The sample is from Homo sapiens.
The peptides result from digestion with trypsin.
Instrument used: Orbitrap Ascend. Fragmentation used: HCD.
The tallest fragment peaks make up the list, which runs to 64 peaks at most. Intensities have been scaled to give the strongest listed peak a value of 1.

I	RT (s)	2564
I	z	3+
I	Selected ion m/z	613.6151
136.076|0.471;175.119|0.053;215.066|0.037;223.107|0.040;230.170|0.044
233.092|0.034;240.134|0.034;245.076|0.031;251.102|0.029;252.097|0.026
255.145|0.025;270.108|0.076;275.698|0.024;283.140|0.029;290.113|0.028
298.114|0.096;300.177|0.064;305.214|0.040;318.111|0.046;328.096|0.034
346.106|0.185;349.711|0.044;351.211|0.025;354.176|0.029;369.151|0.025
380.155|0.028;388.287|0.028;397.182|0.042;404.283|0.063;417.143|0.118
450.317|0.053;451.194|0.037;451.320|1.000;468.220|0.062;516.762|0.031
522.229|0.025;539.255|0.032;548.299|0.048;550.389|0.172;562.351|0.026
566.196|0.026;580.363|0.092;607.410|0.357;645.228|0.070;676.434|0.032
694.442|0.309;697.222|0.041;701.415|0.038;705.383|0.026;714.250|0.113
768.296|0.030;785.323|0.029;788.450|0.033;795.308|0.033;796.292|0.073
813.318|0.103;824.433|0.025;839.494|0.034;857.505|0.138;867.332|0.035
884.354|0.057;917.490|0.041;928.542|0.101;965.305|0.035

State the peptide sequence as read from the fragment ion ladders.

Precursor m/z = 613.6151, charge = 3+, neutral mass = 1837.823 Da.

y ions read from the C-terminal end; the starting point is water plus a proton (19.018):
y1 451.320: +432.302 = K(+304.21)
y2 550.389: +99.069 = V
y3 607.410: +57.021 = G
y4 694.442: +87.032 = S
y5 857.505: +163.063 = Y
y6 928.542: +71.037 = A
Remaining mass between the last y ion and MH+: 910.29 = a gap (residues unknown)

Series: b; read from: N-terminus; start: a proton (1.007):
b 215.066: +214.059 = a gap (residues unknown)
b 346.106: +131.040 = M
b 417.143: +71.037 = A
b 645.228: +228.085 = a gap consistent with M + P, or N + N

Between the cleavages of b 645.228 and y 928.542, by the precursor mass: 266.07 = a gap (residues unknown)

These steps get as far as {214.059}MA{228.085}{266.07}AYSGVK[+304.2071], leaving the gaps open.

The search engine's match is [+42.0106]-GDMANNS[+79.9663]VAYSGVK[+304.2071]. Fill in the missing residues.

Gap 214.059 -> [+42.0106]-GD (214.059)
Gap 228.085 -> NN (228.086)
Gap 266.07 -> S[+79.9663]V (266.067)
Total: 1837.824 Da calculated, 1837.823 Da from the precursor.

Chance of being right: 99%
Peak annotations: {"y1": 451.320, "immonium Y": 136.076, "y3": 607.410, "y4": 694.442, "b3": 346.106, "y2": 550.389, "y5": 857.505, "b4": 417.143, "b7-H3PO4": 714.250, "b8-H3PO4": 813.318, "y6": 928.542, "b6": 645.228, "b9-H3PO4": 884.354, "a3": 318.111, "whole tag": 305.214, "int. YS-CO": 223.107, "b2": 215.066, "b9-NH3": 965.305, "int. YS-H2O": 233.092, "b3-H2O": 328.096, "y5-H2O": 839.494, "y4-H2O": 676.434, "int. YS": 251.102, "y2²⁺": 275.698}